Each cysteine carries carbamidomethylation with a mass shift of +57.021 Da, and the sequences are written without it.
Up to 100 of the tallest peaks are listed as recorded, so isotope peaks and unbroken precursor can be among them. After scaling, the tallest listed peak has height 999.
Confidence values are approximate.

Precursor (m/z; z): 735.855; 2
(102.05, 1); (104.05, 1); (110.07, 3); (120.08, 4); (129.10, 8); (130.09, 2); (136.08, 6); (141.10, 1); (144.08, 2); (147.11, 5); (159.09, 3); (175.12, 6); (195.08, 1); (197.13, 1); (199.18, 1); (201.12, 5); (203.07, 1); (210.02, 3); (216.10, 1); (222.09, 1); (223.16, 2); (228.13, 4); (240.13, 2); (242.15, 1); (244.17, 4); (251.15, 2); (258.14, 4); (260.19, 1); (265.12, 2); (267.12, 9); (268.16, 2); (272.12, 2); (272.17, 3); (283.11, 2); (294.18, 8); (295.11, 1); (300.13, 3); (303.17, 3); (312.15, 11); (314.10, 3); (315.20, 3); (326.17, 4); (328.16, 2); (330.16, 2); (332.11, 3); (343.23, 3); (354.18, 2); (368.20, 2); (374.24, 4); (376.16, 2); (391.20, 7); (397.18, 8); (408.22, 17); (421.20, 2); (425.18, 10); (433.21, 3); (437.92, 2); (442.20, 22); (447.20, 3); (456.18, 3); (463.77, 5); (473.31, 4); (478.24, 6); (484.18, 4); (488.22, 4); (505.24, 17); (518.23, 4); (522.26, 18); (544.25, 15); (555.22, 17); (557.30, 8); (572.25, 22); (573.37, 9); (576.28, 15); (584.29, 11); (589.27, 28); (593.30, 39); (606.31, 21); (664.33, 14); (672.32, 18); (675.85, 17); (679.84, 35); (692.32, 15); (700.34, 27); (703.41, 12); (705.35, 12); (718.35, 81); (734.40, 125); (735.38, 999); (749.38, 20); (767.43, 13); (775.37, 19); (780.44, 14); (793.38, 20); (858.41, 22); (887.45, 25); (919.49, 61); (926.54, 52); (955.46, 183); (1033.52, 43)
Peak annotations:
- 175.12: y1 +R
- 858.41: y7
- 955.46: y8 +P
- 478.24: y8++
- 201.12: b2 +IS
- 330.16: b3 +E
- 700.34: b6 +WPS
- 312.15: b3-H2O
- 425.18: FYN internal
- 102.05: imm E
- 120.08: imm F
- 136.08: imm Y
- 159.09: imm W
Sequences that fit:
* ISEWPSATFYNR [0.98]
Theoretical neutral mass: 1469.6939 Da | Explained intensity: 12% | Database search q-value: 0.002

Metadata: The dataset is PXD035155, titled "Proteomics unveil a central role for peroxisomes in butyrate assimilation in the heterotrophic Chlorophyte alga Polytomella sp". The biological source of the sample is Polytomella sp. SAG 198.80. Conditions of this sample: strain: SAG 198.80; material: cells; medium: HBP medium with butyrate (1 gC/L); time: exponential growth phase. Enzymatic digestion was performed using trypsin. Tandem mass spectra were obtained on Q Exactive HF.